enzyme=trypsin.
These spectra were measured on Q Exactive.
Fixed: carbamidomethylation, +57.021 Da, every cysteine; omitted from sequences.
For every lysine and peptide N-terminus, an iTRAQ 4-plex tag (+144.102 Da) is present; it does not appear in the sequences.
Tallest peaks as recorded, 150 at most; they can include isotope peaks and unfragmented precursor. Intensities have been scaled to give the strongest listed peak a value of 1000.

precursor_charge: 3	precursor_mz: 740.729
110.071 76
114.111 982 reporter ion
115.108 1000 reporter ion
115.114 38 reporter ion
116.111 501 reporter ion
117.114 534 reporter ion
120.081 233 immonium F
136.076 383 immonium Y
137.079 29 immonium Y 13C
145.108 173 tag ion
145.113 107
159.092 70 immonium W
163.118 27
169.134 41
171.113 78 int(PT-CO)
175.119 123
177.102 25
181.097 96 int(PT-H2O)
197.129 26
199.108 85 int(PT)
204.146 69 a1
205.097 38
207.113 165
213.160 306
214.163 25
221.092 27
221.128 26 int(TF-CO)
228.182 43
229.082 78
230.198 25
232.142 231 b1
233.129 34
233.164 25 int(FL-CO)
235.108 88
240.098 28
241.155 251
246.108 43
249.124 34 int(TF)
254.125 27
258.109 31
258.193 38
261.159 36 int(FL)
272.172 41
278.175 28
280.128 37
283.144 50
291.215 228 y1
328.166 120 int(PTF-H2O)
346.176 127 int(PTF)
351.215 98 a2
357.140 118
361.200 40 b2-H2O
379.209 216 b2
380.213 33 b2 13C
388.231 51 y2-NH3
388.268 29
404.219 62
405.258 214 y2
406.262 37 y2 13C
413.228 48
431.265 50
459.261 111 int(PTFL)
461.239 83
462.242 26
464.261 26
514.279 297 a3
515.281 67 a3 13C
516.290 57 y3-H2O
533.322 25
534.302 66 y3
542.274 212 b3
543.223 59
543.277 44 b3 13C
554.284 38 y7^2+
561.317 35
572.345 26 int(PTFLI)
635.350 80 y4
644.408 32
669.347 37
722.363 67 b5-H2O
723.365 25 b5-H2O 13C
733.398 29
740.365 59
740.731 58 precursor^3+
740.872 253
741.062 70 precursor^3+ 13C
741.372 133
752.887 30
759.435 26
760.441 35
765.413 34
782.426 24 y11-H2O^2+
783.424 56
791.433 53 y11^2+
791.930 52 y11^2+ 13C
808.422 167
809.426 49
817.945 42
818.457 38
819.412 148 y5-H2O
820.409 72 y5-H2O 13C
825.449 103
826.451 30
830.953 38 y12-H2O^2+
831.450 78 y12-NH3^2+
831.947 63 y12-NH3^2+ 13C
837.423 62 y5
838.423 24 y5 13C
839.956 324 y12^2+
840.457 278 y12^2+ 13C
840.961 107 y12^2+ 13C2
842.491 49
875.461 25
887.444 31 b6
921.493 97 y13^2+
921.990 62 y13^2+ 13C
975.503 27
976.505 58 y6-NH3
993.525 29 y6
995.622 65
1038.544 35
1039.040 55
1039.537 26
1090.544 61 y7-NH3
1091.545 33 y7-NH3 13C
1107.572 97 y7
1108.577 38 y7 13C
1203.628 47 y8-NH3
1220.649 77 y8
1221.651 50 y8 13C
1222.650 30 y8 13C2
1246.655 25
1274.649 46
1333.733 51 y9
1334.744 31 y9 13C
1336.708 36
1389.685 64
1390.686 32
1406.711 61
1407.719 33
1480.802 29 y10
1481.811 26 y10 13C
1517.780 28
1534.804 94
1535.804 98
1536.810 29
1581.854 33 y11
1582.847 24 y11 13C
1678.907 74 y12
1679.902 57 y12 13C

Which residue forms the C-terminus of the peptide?
Lysine [K].

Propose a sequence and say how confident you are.
SFYPTFLINRW[Oxidation]TENK [very likely]

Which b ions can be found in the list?
b1, b2, b3 and b6.

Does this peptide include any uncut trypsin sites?
1 missed, following R10.